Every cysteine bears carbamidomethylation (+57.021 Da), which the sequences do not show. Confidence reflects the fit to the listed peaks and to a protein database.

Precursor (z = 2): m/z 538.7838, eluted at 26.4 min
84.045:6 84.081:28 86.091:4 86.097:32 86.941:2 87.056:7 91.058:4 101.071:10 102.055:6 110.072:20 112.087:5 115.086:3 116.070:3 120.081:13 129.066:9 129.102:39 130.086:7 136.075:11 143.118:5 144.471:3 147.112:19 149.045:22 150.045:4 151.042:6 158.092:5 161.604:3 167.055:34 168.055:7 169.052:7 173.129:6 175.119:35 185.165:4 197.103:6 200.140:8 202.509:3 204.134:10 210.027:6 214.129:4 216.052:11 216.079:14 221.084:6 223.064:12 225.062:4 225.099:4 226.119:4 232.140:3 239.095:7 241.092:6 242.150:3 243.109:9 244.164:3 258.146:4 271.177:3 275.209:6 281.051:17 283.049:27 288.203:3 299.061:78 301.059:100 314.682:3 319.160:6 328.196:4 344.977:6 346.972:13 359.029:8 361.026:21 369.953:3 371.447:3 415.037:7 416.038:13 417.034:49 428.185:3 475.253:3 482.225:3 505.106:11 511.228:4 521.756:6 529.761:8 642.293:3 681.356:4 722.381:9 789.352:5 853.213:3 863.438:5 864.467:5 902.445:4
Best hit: GRDNAQFLR
Estimated confidence: probable, 90%
Other possibilities: n/a
PTMs: none; Mass error: +0.7 ppm; Bond coverage: 4 of 8; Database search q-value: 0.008; Source protein: Arf-GAP with dual PH domain-containing protein 2 (Adap2, Q8R2V5); Position in protein: 143-151; Observed mass: 1075.553 Da; Order taken from the database: G1-R2, D3-Q6
Fragment annotation:
- 175.119: y1+
- 86.097: imm. L/I
- 120.081: imm. F
- 101.071: imm. Q
- 87.056: imm. N
- 197.103: b2-NH3+
- 84.045: imm. Q-NH3
- 112.087: imm. R-NH3
- 863.438: y7+
- 158.092: y1-NH3+
- 902.445: b8+
- 214.129: b2+
- 642.293: b6+
- 288.203: y2+
- 271.177: y2-NH3+

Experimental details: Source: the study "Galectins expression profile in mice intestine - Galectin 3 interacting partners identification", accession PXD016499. Sample organism: Mus musculus. Experimental condition: strain: C57BL/6; material: jejunum enterocytes. Digestion: trypsin. Which fragmentation method? HCD.